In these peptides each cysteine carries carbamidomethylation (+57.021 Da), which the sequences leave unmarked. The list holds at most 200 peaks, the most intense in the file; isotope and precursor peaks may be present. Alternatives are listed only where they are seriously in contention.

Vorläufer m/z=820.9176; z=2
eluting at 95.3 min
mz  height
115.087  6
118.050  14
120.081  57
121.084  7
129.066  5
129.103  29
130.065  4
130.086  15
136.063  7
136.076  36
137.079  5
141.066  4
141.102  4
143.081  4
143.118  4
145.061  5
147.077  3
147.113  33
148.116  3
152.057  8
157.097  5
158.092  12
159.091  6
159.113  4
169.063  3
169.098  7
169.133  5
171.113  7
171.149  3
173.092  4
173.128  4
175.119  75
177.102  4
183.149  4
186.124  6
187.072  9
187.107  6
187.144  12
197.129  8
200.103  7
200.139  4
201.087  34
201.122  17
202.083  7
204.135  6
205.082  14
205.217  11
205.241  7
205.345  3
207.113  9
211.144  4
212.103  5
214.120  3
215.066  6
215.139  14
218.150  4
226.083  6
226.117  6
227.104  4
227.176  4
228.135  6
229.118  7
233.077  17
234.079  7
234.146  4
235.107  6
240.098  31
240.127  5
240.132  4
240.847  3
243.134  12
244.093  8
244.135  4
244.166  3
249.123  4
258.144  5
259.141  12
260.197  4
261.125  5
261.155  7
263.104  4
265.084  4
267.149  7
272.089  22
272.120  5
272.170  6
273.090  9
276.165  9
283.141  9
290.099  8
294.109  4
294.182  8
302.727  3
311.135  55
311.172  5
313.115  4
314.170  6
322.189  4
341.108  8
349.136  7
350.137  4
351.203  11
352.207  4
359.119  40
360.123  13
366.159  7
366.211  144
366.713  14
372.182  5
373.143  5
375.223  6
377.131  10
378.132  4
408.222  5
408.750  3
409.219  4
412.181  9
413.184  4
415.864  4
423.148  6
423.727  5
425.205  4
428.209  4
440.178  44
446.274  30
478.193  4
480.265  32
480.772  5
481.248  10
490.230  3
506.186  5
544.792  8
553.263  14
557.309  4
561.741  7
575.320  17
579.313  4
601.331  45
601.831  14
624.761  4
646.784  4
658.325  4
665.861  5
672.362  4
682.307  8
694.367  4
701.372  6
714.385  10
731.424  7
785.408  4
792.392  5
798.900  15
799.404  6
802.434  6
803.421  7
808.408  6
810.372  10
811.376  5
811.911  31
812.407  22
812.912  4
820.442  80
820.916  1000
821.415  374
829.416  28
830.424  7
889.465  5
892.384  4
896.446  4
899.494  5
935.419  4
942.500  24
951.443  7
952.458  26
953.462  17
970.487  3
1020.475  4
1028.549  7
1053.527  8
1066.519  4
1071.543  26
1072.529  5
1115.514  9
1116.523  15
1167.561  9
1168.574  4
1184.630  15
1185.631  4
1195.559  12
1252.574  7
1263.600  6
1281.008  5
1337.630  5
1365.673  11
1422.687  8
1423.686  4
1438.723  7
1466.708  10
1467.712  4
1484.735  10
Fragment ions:
- 158.092: y1-NH3
- 175.119: y1
- 212.103: a2
- 240.098: b2
- 259.141: y2-NH3
- 276.165: y2
- 283.141: a3
- 294.109: b3-NH3
- 311.135: b3
- 314.170: internal AEL
- 412.181: a4
- 413.184: a4 isotope
- 423.148: b4-NH3
- 423.727: y7^2
- 440.178: b4
- 446.274: y4
- 480.265: y8^2
- 544.792: y9^2
- 553.263: b5
- 557.309: y5-H2O
- 575.320: y5
- 601.331: y10^2
- 601.831: y10^2 isotope
- 665.861: y11^2
- 682.307: b6
- 701.372: y12^2
- 714.385: y6-NH3
- 731.424: y6
- 811.911: p-H2O^2
- 812.407: p-H2O^2 isotope
- 812.912: p-H2O^2 2nd isotope
- 820.916: p^2
- 821.415: p^2 isotope
- 829.416: y7-NH3
- 830.424: y7-NH3 isotope
- 942.500: y8-NH3
- 1066.519: b9
- 1071.543: y9-NH3
- 1167.561: a10
- 1184.630: y10-NH3
- 1185.631: y10-NH3 isotope
- 1195.559: b10
- 1252.574: b11
- 1365.673: b12
- 1438.723: a13
- 1466.708: b13
- 1467.712: b13 isotope
Putative peptide: (-17.03)-QQAELEIDREGLTR 99%
Chemical formula: C68H113N21O26
Theoretical neutral mass: 1639.8166 Da
Matched intensity: 60%
Neutral mass: 1639.821 Da
Order taken from the database: Q1-Q2

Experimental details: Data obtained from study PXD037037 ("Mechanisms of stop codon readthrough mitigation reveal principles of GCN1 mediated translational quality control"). Species listed for the study: Caenorhabditis elegans and Homo sapiens. Peptides were generated by digestion with trypsin. Instrument = Q Exactive HF; fragmentation = HCD.